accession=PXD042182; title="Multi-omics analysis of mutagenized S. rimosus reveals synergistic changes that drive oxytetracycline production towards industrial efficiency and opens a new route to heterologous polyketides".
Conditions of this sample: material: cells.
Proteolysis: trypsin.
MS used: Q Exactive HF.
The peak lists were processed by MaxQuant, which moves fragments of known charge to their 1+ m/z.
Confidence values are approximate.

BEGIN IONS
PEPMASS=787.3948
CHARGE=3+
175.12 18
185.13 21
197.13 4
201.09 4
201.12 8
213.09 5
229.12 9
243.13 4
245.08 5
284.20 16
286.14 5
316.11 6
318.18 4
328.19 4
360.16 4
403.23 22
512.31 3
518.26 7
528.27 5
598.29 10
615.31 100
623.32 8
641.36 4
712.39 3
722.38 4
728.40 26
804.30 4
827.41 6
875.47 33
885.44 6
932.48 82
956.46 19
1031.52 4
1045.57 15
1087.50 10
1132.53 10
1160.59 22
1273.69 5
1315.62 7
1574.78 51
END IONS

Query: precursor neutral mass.
Taking the proton mass 1.00728 off the m/z and then multiplying by 3 gives 2359.163 Da.

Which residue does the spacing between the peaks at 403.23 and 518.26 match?
A difference of 115.03 is observed; it matches aspartate (D), residue mass 115.03.

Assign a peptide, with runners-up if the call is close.
ALVLDEADEMLDLGFLPDVER (almost certain, 99%)

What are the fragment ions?
175.12 (y1), 185.13 (b2), 201.09 (EA internal), 201.12 (LD-CO internal), 213.09 (PD internal), 229.12 (LD internal), 245.08 (DE internal), 284.20 (b3), 286.14 (DLG internal), 316.11 (DEA internal), 318.18 (LGF internal), 328.19 (VLD internal), 360.16 (MLD internal), 403.23 (y3), 512.31 (b5), 518.26 (y4), 598.29 (y5-NH3), 615.31 (y5), 641.36 (b6), 712.39 (b7), 728.40 (y6), 827.41 (b8), 875.47 (y7), 932.48 (y8), 956.46 (b9), 1045.57 (y9), 1087.50 (b10), 1160.59 (y10), 1273.69 (y11), 1315.62 (b12)

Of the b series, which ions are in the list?
b2, b3, b5, b6, b7, b8, b9, b10 and b12.

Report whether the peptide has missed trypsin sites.
No.

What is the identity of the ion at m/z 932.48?
m/z 932.48: y8, the last 8 residues (GFLPDVER), charge 1+.

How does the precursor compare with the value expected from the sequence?
Compared with the calculated m/z (787.3945), the error amounts to +0.4 ppm.